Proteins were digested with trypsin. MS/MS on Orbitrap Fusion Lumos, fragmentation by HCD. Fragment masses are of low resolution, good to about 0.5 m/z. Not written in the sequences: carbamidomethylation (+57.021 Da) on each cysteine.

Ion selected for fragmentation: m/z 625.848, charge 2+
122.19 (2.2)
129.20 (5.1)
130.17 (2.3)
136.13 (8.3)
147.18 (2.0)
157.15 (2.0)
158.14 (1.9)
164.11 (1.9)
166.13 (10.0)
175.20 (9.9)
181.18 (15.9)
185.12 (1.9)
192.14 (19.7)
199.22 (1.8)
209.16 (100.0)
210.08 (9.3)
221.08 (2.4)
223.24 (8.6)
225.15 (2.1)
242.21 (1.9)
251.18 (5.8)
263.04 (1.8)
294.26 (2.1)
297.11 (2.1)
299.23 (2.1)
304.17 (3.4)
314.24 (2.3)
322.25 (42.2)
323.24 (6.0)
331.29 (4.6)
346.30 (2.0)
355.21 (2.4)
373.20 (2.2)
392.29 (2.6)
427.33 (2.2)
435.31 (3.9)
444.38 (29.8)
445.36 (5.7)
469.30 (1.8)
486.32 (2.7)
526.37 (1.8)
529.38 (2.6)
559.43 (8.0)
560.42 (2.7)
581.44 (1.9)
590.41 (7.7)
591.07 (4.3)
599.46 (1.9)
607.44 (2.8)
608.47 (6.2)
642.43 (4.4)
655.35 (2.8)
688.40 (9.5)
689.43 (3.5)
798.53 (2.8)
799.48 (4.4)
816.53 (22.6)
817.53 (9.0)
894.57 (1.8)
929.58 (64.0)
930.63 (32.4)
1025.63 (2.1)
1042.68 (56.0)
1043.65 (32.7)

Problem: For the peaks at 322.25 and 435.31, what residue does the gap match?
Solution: That is a gap of 113.06, so it matches leucine or isoleucine (L/I) (residue mass 113.08).

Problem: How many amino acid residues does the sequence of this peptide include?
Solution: A total of 11 residues.

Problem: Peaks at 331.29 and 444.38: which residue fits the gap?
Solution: The residue mass of leucine or isoleucine (L/I) is 113.08, which matches the gap of 113.09.

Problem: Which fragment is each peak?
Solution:
* 175.20 = y1 +R
* 331.29 = y3 +GV
* 444.38 = y4 +I
* 559.43 = y5 +D
* 688.40 = y6 +E
* 816.53 = y7 +Q
* 929.58 = y8 +L
* 1042.68 = y9 +I
* 590.41 = y10++ +H
* 209.16 = b2 +AH
* 322.25 = b3 +I
* 435.31 = b4 +L
* 157.15 = y1-H2O
* 314.24 = y3-NH3
* 427.33 = y4-NH3
* 798.53 = y7-H2O
* 799.48 = y7-NH3
* 1025.63 = y9-NH3
* 192.14 = b2-NH3
* 304.17 = b3-H2O
* 181.18 = a2
* 294.26 = a3
* 445.36 = y4 13C
* 560.42 = y5 13C
* 689.43 = y6 13C
* 817.53 = y7 13C
* 930.63 = y8 13C
* 1043.65 = y9 13C

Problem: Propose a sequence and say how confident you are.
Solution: AHILQEDIGVR [confident, 99%]

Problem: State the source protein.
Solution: Paraflagellar rod protein (Tb03.5L5.480, Q580U4), residues 435 to 445.

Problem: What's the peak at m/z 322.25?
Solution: Peak m/z 322.25 -> b3: the first 3 residues (AHI), charge 1+.